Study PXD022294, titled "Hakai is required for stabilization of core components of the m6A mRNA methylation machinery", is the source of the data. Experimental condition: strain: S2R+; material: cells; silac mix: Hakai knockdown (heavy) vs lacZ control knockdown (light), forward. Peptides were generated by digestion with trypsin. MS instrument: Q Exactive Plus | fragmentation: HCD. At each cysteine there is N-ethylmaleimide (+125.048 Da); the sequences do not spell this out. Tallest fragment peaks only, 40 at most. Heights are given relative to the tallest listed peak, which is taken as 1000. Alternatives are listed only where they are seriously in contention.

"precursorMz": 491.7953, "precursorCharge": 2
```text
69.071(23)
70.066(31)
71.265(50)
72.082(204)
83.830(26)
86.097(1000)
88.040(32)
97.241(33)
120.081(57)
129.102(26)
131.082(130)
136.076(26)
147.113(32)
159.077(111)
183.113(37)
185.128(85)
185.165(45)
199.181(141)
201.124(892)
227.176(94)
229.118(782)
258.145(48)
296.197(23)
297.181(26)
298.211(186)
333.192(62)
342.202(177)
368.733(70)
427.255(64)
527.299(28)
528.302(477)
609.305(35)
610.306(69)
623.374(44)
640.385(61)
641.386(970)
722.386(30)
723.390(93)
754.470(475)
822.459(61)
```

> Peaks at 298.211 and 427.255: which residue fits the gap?
gap=129.044; residue=glutamate (E); residue mass=129.043

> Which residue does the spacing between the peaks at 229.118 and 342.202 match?
Subtraction gives 113.084, which matches the residue mass of leucine or isoleucine (L/I) (113.084).

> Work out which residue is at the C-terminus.
Arginine (R).

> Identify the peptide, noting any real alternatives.
1. DLILTEIR[Label:13C(6)15N(4)], 0.99

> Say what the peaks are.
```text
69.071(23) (n/a)
70.066(31) (n/a)
71.265(50) (n/a)
72.082(204) (n/a)
83.830(26) (n/a)
86.097(1000) (imm(L/I))
88.040(32) (a1)
97.241(33) (n/a)
120.081(57) (n/a)
129.102(26) (n/a)
131.082(130) (n/a)
136.076(26) (n/a)
147.113(32) (n/a)
159.077(111) (n/a)
183.113(37) (n/a)
185.128(85) (y1)
185.165(45) (n/a)
199.181(141) (int(LI-CO))
201.124(892) (a2)
227.176(94) (int(LI))
229.118(782) (b2)
258.145(48) (n/a)
296.197(23) (n/a)
297.181(26) (n/a)
298.211(186) (y2)
333.192(62) (n/a)
342.202(177) (b3)
368.733(70) (y6-H2O(2+))
427.255(64) (y3)
527.299(28) (n/a)
528.302(477) (y4)
609.305(35) (n/a)
610.306(69) (n/a)
623.374(44) (y5-H2O)
640.385(61) (n/a)
641.386(970) (y5)
722.386(30) (n/a)
723.390(93) (n/a)
754.470(475) (y6)
822.459(61) (n/a)
```